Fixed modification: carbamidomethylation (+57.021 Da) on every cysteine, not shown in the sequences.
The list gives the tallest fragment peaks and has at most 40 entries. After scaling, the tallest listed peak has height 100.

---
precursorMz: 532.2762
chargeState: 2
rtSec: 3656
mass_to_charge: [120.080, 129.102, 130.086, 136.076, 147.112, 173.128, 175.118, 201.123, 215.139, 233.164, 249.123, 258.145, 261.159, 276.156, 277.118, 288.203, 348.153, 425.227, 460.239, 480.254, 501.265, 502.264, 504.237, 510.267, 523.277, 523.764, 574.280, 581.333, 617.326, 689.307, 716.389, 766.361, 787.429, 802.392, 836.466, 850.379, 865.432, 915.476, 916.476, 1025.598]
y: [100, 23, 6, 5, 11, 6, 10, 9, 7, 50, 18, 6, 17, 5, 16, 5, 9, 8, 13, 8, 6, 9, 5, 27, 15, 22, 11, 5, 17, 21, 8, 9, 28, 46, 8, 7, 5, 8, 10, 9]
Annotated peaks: y1 +R at 175.118; y4 +EEA at 504.237; y5 +L at 617.326; y6 +V at 716.389; y7 +A at 787.429; y8 +E at 916.476; b2 +FE at 277.118; b3 +A at 348.153; a2 at 249.123; precursor-H2O++ at 523.277; precursor-NH3++ at 523.764; immonium F at 120.080
Possible sequences: {"FEAVLEEAR": "90%"}
PTMs: none
Formula: C47H74N12O16
Calculated monoisotopic mass: 1062.5346 Da
Precursor mass error: +3.1 ppm
Share of listed intensity explained: 43%
Bond coverage: 6 of 8
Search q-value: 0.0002
Taxon: Cricetulus griseus
Measured neutral mass: 1062.538 Da
Probable co-eluting peptide: FLIDNPSEK (2+), giving y1 at 147.112; b2 at 261.159; y2 at 276.156; y4 at 460.239; y5 at 574.280; y6 at 689.307; y7 at 802.392; y8 at 915.476

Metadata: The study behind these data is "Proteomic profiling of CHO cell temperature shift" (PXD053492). The sample under study is from Cricetulus griseus. The peptides result from digestion with trypsin. MS/MS on Orbitrap Eclipse, fragmentation by HCD.